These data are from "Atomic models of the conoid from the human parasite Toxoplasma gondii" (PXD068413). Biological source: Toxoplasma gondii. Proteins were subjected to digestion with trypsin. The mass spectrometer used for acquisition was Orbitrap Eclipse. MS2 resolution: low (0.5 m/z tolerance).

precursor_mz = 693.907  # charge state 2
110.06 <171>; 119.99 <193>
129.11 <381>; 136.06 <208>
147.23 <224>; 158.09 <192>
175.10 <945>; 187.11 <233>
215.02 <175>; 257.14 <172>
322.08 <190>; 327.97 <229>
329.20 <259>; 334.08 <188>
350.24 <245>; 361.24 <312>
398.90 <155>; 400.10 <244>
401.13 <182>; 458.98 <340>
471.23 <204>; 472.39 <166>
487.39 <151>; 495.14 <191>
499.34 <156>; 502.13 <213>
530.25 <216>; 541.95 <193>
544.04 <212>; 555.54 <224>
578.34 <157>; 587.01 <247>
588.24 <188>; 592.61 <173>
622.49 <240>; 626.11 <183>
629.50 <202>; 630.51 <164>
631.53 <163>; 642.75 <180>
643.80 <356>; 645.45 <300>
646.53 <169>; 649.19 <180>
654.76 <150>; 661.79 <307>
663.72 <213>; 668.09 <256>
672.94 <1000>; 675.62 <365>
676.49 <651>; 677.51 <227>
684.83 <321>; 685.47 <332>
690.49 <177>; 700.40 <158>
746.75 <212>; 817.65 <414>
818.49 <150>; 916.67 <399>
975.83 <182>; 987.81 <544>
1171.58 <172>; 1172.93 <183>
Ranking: {"DVNAAVATIKTKR": 0.99}
Chemical formula: C59H107N19O19
Matched intensity: 33%
Backbone bonds with an ion: 8 of 12
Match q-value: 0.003
Source protein: Tubulin alpha chain (P10873)
Location: 327-339
Order taken from the database: D1-V2, I9-K12
What each peak is:
158.09 y1-17
175.10 y1
187.11 a2
215.02 b2
329.20 b3
400.10 b4
458.98 y8^2
471.23 b5
587.01 y11^2
645.45 y5
684.83 prec-18^2
746.75 y6
817.65 y7
818.49 y7 isotope
916.67 y8
987.81 y9
1172.93 y11